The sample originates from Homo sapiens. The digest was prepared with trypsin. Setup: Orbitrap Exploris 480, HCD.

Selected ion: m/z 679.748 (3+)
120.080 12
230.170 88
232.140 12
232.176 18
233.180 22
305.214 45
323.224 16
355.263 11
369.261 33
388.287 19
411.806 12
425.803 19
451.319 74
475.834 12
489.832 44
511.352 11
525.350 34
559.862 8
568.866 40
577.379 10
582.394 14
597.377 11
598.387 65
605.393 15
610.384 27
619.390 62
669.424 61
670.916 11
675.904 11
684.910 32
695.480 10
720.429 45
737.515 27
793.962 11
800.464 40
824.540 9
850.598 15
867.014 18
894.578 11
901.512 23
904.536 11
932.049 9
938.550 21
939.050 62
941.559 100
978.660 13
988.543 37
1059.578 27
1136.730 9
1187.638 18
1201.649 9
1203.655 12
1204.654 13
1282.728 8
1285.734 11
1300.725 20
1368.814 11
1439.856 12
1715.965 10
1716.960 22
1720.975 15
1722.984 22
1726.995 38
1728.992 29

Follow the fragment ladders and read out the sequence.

Charge 3+ and m/z 679.748 put the neutral mass of the precursor at 2036.222 Da.

y series from the C-terminal end, starting value H2O + H+ (19.018):
y1 451.319: +432.301 = K(+304.21)
y2 598.387: +147.068 = F
y3 669.424: +71.037 = A
y4 800.464: +131.040 = M
y5 901.512: +101.048 = T
y6 988.543: +87.031 = S
y7 1059.578: +71.035 = A
y8 1187.638: +128.060 = Q
y9 1300.725: +113.087 = L/I
How far from the last y ion to MH+? 736.50 = K(+304.21) with the terminal +304.21

b fragments, read from the N-terminus, starting with one proton (1.007):
b1 737.515: +736.508 = K(+304.21) with the terminal +304.21
b2 850.598: +113.083 = L/I
b3 978.660: +128.062 = Q
b5 1136.730: +158.070 = a gap (could be A + S, or G + T, in either order)
b7 1368.814: +232.084 = a gap (could be M + T, in either order)
b8 1439.856: +71.042 = A
What remains between the final b ion and the whole peptide (MH+, less water)? 579.36 = a gap (could be F + K(+304.21), in either order)

(tmtpro)-K(tmtpro)IQASTMAFK(tmtpro), calculated mass 2036.227 Da, is the peptide that was matched. The steps do not tell L from I, so the letters chosen there are not shown by the ladders.

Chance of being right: 99%
Peaks accounted for: 120.080 = imm(F); 305.214 = tag ion; 369.261 = b(1)++; 425.803 = b(2)++; 451.319 = y(1)+; 489.832 = b(3)++; 525.350 = b(4)++; 559.862 = b(5)-H2O++; 568.866 = b(5)++; 598.387 = y(2)+; 610.384 = b(6)-H2O++; 619.390 = b(6)++; 669.424 = y(3)+; 675.904 = b(7)-H2O++; 684.910 = b(7)++; 720.429 = b(8)++; 737.515 = b(1)+; 793.962 = b(9)++; 800.464 = y(4)+; 850.598 = b(2)+; 901.512 = y(5)+; 978.660 = b(3)+; 988.543 = y(6)+; 1059.578 = y(7)+; 1136.730 = b(5)+; 1187.638 = y(8)+; 1300.725 = y(9)+; 1368.814 = b(7)+; 1439.856 = b(8)+